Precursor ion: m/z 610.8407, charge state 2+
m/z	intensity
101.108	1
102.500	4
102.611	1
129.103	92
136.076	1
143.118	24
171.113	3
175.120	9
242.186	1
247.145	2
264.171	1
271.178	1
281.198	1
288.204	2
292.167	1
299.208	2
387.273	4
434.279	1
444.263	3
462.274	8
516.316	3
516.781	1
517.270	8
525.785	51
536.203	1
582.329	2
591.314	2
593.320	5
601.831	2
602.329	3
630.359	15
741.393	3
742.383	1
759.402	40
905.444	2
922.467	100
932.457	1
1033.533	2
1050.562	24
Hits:
* GIKYENEVIR, secure, 99%
PTMs: none
Chemical formula: C54H89N15O17
Calculated mass: 1219.6561 Da
Cleavages seen: 9 of 9
Protein match: Large ribosomal subunit protein uL6 (rplF, A0A4P6HSQ8)
Residues: 160-169
Order not shown by the fragments: none
Ions assigned: imm(K) at 101.108, imm(Y) at 136.076, a2 at 143.118, b2 at 171.113, y1 at 175.120, internal IK at 242.186, internal KY-CO at 264.171, y2-NH3 at 271.178, b3-H2O at 281.198, y2 at 288.204, internal KY at 292.167, b3 at 299.208, y3 at 387.273, a4 at 434.279, b4-H2O at 444.263, b4 at 462.274, y4 at 516.316, y8-H2O++ at 516.781, y8-NH3++ at 517.270, y8++ at 525.785, internal YENE at 536.203, y9++ at 582.329, b5 at 591.314, precursor-H2O++ at 601.831, precursor-NH3++ at 602.329, y5 at 630.359, y6-H2O at 741.393, y6-NH3 at 742.383, y6 at 759.402, y7-NH3 at 905.444, y7 at 922.467, y8-NH3 at 1033.533, y8 at 1050.562

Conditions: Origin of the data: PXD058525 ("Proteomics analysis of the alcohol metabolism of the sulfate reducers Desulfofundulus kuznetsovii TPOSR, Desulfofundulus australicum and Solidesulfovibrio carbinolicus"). The sample: material: cells; genotype: wild type; treatment: electron donor: methanol; dose: 20 mM; medium: sulfate basal medium with cobalt and vitamin B12; time: mid-exponential phase. Digestion enzyme: trypsin. Acquisition: HCD on Orbitrap Exploris 480.